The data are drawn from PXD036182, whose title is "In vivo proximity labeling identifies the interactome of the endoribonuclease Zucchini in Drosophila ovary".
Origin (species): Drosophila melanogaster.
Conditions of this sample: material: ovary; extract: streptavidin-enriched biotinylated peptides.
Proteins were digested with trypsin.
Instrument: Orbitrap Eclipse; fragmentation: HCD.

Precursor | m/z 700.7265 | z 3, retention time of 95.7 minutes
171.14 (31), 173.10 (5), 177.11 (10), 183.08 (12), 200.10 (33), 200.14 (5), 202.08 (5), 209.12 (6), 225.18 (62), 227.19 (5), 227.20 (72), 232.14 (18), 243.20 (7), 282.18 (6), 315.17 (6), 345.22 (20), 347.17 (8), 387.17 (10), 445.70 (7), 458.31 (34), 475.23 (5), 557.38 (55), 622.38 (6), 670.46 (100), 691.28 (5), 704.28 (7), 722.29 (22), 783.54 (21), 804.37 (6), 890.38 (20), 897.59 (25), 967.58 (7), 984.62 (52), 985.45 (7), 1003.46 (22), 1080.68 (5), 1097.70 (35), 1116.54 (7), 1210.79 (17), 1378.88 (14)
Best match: AQFGASC(cam)PALLSNILVLLGR (99%)
Molecular formula: C94H158N26O26S
Share of listed intensity explained: 72%
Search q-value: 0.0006
Peptide ends: one end was not made by the enzyme
Order taken from the database: A1-Q2, G4-A5, S6-C7, P8-A9, G19-R20
Assignments:
- 183.08: b2-NH3
- 200.10: b2
- 202.08: internal SN
- 232.14: y2
- 282.18: internal PAL
- 315.17: internal LSN
- 345.22: y3
- 347.17: b3
- 387.17: b4-NH3
- 458.31: y4
- 475.23: b5
- 557.38: y5
- 670.46: y6
- 704.28: b7-H2O
- 722.29: b7
- 783.54: y7
- 890.38: b9
- 897.59: y8
- 967.58: y9-NH3
- 984.62: y9
- 985.45: b10-H2O
- 1003.46: b10
- 1080.68: y10-NH3
- 1097.70: y10
- 1116.54: b11
- 1210.79: y11
- 1378.88: y13